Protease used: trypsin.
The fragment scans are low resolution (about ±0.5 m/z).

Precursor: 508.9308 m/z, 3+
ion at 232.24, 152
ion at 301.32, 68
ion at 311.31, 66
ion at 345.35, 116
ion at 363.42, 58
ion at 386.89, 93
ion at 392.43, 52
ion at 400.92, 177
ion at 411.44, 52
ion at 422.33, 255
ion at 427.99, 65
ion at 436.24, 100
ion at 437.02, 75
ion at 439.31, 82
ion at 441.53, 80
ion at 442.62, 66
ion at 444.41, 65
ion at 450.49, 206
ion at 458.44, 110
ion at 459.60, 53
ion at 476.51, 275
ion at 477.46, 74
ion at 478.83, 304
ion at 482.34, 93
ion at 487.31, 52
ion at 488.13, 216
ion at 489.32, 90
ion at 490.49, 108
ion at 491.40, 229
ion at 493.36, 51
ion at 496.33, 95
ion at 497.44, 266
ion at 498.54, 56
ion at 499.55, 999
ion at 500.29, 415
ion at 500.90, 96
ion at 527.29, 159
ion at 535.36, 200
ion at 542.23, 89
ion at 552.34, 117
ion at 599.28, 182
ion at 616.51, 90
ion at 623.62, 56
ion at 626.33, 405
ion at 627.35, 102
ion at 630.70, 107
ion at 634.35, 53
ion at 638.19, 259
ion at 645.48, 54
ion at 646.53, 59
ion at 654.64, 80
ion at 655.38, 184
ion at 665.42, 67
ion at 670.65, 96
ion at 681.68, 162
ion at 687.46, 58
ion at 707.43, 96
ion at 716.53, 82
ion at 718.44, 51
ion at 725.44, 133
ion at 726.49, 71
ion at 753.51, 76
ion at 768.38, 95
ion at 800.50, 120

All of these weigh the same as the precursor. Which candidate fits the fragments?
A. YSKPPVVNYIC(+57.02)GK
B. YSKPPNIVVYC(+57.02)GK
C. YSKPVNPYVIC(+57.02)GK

B: YSKPPNIVVYC(+57.02)GK.

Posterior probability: 90%
Peaks accounted for:
- y6(2+), 363.42
- b7(2+), 400.92
- b8(2+), 450.49
- b9(2+), 499.55
- y4, 527.29
- y5, 626.33
- y5 isotope, 627.35
- y11(2+), 638.19
- b6, 687.46
- y6, 725.44
- y6 isotope, 726.49
- b7, 800.50